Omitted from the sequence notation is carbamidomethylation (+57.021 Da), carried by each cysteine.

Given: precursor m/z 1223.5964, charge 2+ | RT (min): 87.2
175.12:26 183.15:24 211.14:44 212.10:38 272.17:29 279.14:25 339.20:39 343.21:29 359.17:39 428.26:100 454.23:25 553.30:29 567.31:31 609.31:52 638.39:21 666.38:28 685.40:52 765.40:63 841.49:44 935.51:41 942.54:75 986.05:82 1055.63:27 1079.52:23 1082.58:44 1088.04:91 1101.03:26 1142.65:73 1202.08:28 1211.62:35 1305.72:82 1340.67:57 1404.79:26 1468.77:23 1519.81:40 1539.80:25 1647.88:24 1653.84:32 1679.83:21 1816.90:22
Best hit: none found

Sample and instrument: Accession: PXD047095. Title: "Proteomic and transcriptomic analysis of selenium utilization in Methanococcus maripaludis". Origin (species): Methanococcus maripaludis. Sample conditions: strain: JJ (DSM 2067); genome: CP026606; material: cells; medium: McSe medium. Proteolytic enzyme: trypsin. Run on Q Exactive, fragmented with HCD.